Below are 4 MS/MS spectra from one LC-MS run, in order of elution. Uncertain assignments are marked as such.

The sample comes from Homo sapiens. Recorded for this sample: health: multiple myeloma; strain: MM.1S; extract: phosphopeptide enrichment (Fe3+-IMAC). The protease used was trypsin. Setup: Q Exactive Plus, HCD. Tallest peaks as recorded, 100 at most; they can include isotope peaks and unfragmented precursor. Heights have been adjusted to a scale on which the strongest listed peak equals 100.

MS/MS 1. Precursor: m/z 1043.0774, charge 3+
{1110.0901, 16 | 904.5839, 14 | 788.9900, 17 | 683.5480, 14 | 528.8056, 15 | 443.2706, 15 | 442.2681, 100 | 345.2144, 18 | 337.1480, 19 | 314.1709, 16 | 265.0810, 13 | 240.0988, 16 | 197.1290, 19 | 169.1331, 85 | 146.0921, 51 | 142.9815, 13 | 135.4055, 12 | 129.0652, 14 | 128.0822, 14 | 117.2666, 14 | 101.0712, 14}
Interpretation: unassigned

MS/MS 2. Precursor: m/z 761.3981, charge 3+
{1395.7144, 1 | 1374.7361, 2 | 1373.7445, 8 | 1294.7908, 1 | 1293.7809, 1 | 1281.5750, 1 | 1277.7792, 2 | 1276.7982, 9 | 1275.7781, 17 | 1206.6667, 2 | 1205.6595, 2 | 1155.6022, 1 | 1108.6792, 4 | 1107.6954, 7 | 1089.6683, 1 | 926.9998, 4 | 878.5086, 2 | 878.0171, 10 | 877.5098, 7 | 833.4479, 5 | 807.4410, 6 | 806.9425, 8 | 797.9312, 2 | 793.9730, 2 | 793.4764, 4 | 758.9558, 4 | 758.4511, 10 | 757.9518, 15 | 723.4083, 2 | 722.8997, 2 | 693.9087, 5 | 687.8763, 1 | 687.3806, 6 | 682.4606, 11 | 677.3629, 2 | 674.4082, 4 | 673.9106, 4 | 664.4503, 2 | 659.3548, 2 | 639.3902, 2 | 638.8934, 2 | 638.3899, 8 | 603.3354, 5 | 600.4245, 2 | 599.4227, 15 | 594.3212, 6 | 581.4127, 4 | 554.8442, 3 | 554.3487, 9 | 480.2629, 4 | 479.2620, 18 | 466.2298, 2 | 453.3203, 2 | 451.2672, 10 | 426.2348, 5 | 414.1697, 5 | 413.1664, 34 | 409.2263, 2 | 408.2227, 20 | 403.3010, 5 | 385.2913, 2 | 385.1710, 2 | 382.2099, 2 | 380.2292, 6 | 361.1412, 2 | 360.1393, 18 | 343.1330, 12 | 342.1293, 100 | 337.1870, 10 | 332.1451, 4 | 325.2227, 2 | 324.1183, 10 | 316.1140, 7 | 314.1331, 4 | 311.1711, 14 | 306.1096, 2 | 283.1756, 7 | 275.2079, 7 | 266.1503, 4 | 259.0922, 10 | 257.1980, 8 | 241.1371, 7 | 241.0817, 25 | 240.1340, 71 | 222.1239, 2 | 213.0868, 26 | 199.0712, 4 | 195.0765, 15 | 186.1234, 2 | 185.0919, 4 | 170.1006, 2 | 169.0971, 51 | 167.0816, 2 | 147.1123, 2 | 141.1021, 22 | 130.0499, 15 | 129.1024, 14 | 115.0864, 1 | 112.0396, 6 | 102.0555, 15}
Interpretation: EELNNSLKAT(+79.97)TQILEELKK isolated at M+1
Posterior probability: 30%
Other possibilities: EELNNSLKATT(+79.97)QILEELKK isolated at M+1 (confidence 20%); EELNNS(+79.97)LKATTQILEELKK isolated at M+1 (confidence 10%)
The site of the modification is ambiguous.
What each peak is, taking the likeliest candidate: 147.11 y1, 275.21 y2, 380.23 y6(2+), 677.36 y11(2+), 797.93 y13(2+), 259.09 b2, 1281.58 b11, 129.10 y1-18, 257.20 y2-18, 241.08 b2-18, 102.06 a1

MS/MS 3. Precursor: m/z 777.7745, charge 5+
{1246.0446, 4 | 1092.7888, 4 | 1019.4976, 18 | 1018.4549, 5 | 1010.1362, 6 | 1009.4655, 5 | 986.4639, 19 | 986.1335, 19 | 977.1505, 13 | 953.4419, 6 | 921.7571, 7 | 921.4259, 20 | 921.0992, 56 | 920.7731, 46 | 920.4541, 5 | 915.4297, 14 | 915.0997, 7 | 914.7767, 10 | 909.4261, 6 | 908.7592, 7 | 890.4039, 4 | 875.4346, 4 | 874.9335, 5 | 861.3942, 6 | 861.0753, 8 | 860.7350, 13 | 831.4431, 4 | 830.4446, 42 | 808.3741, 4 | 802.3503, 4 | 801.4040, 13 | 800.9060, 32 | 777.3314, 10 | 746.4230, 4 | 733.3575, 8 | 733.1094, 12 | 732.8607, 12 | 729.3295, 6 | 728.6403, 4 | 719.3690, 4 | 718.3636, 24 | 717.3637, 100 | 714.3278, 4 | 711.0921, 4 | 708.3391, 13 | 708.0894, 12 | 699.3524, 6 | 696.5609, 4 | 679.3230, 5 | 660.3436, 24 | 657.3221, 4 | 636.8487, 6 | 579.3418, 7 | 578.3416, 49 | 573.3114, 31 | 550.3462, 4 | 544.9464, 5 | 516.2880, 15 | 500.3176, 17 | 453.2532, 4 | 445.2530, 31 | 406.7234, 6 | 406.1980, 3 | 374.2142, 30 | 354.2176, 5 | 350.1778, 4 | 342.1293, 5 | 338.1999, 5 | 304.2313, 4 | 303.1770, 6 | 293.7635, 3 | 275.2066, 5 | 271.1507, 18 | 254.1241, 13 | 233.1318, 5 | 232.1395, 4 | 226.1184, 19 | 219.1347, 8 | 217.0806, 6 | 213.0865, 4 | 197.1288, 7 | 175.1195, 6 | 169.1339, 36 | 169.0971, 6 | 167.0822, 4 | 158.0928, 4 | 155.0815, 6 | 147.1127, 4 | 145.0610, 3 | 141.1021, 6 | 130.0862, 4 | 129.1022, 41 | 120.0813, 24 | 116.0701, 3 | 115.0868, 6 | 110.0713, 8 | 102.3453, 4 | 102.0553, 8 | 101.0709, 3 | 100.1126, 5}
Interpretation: NRPPLPAGTNS(+79.97)KGPPDFSSDEEREPTPVLGSGAAAAGR isolated at M+2
Posterior probability: 50%
Other possibilities: NRPPLPAGT(+79.97)NSKGPPDFSSDEEREPTPVLGSGAAAAGR isolated at M+2 (confidence 30%)
The site of the modification is ambiguous.
What each peak is, taking the likeliest candidate: 175.12 y1, 232.14 y2, 303.18 y3, 374.21 y4, 445.25 y5, 516.29 y6, 573.31 y7, 660.34 y8, 717.36 y9, 830.44 y10, 271.15 b2, 233.13 b4(2+), 578.34 b5, 338.20 b6(2+), 746.42 b7, 657.32 b12(2+), 1018.45 b28(3+), 158.09 y1-17, 699.35 y9-18, 350.18 y9-18(2+), 406.72 y10-18(2+), 254.12 b2-17, 636.85 b13-98(2+), 550.35 a5, 141.10 int(PA-28), 145.06 int(GS), 155.08 int(GP), 169.10 int(PA), 169.13 int(PV-28), 197.13 int(PV), 213.09 int(PD), 226.12 int(PAG), 102.06 Imm-E, 120.08 Imm-F, 579.34 b5+i, 718.36 y9+i, 719.37 y9+2i, 831.44 y10+i

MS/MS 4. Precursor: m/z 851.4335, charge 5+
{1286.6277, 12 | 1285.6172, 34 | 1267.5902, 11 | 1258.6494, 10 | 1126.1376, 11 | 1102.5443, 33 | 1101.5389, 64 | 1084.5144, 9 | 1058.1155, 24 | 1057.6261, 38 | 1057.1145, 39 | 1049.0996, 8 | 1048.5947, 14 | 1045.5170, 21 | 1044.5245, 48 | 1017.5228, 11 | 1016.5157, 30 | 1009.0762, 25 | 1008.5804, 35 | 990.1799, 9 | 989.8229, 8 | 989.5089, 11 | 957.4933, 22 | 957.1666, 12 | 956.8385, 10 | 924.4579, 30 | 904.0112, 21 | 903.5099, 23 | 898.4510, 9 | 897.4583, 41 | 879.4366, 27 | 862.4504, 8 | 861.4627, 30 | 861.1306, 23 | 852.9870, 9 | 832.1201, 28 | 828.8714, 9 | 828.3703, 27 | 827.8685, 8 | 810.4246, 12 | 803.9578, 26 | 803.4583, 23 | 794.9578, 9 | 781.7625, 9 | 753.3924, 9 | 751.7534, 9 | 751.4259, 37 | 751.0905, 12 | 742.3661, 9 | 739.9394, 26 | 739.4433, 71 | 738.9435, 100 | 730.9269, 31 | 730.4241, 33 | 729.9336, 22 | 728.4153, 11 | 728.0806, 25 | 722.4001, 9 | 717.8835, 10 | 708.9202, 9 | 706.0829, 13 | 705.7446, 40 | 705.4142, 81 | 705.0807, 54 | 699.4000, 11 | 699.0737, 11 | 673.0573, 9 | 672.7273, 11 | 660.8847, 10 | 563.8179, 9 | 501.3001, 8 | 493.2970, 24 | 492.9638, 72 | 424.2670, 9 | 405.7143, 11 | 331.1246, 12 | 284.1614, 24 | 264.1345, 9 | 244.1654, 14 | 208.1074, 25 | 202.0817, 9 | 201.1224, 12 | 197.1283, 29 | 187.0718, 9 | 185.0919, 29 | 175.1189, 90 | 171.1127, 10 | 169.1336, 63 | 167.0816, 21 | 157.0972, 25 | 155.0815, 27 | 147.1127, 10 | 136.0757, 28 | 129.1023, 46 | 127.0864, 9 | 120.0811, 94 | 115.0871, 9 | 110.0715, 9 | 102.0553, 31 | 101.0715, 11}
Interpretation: RGPLSQNGSFGPSPVSGGEC(+57.02)S(+79.97)PPLTVEPPVRPLSATLNRR isolated at M+2
Posterior probability: 55%
Other possibilities: RGPLSQNGSFGPSPVS(+79.97)GGEC(+57.02)SPPLTVEPPVRPLSATLNRR isolated at M+2 (confidence 20%); RGPLSQNGSFGPS(+79.97)PVSGGEC(+57.02)SPPLTVEPPVRPLSATLNRR isolated at M+2 (confidence 10%)
The site of the modification is ambiguous.
What each peak is, taking the likeliest candidate: 175.12 y1, 730.42 y6, 738.94 y13(2+), 492.96 y13(3+), 803.46 y14(2+), 903.51 y16(2+), 1008.58 y18(2+), 672.73 y18(3+), 1057.11 y19(2+), 705.08 y19(3+), 989.51 y27(3+), 424.27 b4, 753.39 b7, 810.42 b8, 405.71 b8(2+), 897.46 b9, 1044.52 b10, 1101.54 b11, 1285.62 b13, 729.93 y13-18(2+), 794.96 y14-17(2+), 1048.59 y19-17(2+), 879.44 b9-18, 1084.51 b11-17, 127.09 int(GP-28), 155.08 int(GP), 157.10 int(PS-28), 167.08 int(PS-18), 169.13 int(PV-28), 185.09 int(PS), 187.07 int(GE), 197.13 int(PV), 201.12 int(LS), 202.08 int(SGG), 284.16 int(SPV), 331.12 int(SGGE), 101.07 Imm-Q, 102.06 Imm-E, 120.08 Imm-F, 493.30 y13(3+)+i, 673.06 y18(3+)+i, 705.41 y19(3+)+i, 705.74 y19(3+)+2i, 706.08 y19(3+)+3i, 739.44 y13(2+)+i, 739.94 y13(2+)+2i, 803.96 y14(2+)+i, 904.01 y16(2+)+i, 1009.08 y18(2+)+i, 1049.10 y19-17(2+)+i, 1102.54 b11+i, 1286.63 b13+i